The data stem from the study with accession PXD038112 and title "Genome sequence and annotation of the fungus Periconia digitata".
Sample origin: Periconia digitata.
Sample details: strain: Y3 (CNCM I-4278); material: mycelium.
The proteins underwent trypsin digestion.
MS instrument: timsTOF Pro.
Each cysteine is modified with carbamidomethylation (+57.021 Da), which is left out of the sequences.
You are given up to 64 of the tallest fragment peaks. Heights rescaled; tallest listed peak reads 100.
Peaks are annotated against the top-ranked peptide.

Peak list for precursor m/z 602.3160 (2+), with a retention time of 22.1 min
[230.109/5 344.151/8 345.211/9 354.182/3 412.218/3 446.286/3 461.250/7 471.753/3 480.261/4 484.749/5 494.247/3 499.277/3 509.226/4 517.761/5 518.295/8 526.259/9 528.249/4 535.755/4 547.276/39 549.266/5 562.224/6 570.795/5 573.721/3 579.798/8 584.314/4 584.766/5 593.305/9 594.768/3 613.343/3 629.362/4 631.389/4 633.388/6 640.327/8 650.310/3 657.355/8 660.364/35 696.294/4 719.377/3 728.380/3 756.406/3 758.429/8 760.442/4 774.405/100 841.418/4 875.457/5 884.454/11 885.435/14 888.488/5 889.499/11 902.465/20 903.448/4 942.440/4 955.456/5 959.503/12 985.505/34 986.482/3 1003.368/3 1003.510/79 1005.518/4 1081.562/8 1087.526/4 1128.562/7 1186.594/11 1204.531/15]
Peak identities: y(5) 547.276 | y(6) +L 660.364 | y(7) +N 774.405 | y(8) +Q 902.465 | y(9) +T 1003.510 | b(6) 657.355 | y(8)-H2O 884.454 | y(8)-NH3 885.435 | y(9)-H2O 985.505 | y(9)-NH3 986.482 | b(4)-H2O 412.218 | b(5)-H2O 526.259 | b(6)-NH3 640.327 | a(6) 629.362 | prec-H2O(2+) 593.305
Best candidate: SITQNLSDGLR
Estimated confidence: 99%
Other contenders: -
Modifications: none; Elemental formula: C49H86N16O19; Error: -6.7 ppm; Intensity explained: 59%; Backbone bonds with an ion: 5 of 10; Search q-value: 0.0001; Protein: Uncharacterized protein (PDIGIT_LOCUS13923, A0A9W4USM4); Species: Periconia digitata